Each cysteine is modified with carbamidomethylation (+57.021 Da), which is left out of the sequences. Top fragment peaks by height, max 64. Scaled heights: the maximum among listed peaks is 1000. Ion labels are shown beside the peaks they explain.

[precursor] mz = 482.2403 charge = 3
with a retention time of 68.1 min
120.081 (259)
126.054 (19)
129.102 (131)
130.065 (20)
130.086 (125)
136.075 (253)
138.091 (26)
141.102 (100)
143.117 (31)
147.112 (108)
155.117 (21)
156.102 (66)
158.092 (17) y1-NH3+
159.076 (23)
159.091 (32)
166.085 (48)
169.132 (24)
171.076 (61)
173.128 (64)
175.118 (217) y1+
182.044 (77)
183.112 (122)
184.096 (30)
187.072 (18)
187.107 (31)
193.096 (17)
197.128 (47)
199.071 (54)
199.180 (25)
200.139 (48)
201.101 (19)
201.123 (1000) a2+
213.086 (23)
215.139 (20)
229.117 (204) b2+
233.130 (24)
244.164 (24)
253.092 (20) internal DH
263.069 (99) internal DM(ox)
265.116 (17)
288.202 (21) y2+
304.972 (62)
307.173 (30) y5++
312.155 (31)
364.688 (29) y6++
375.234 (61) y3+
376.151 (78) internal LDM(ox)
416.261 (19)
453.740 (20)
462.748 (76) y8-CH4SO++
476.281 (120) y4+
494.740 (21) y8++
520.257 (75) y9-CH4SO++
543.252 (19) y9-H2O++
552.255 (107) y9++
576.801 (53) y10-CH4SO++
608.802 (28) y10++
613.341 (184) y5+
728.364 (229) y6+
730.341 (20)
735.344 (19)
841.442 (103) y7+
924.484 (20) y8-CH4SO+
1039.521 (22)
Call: DLLDM(ox)IDHTSIR - firm
Modifications: oxidation on M5
Chemical formula: C60H101N17O22S
Intensity explained: 56%
Bonds covered: 10 of 11
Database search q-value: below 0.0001
Protein: Uncharacterized protein C3orf62 homolog (Q9D9C7)
Residues: 159-170
Taxon: Mus musculus
Residues the ladder does not order: D1-L2

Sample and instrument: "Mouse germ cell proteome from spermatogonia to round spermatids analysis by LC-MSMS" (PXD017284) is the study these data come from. The origin of the sample is Mus musculus. Digest: trypsin. Recorded with HCD fragmentation (instrument: Q Exactive HF).